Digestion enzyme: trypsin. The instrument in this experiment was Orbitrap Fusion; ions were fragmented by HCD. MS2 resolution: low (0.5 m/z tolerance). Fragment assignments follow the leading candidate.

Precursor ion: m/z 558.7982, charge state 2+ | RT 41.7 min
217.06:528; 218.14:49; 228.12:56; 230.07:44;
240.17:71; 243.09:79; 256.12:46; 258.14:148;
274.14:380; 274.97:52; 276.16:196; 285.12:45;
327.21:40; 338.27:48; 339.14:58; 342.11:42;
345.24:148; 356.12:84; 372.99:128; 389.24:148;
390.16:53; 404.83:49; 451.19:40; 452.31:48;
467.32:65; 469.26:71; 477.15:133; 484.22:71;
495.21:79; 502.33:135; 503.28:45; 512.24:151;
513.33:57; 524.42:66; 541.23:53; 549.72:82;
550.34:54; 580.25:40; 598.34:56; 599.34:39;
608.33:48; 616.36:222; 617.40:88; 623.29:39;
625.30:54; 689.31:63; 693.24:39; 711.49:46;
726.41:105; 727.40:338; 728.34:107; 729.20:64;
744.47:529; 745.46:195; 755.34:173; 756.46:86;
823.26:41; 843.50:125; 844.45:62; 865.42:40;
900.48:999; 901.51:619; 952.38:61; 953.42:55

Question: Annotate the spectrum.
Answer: 217.06 -> b2, 218.14 -> y2, 256.12 -> b3-H2O, 258.14 -> y3-NH3, 274.14 -> b3, 389.24 -> y4 or b4, 484.22 -> b5-H2O, 502.33 -> y5, 503.28 -> y5 iso1, 549.72 -> precursor-H2O^2, 711.49 -> y7-NH3, 843.50 -> y8, 844.45 -> y8 iso1, 900.48 -> y9, 901.51 -> y9 iso1

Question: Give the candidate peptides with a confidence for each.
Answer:
* SEGDLLLNGAK [0.99]

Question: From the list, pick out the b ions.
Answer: b2 and b3.

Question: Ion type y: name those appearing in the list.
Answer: y2, y5, y8 and y9.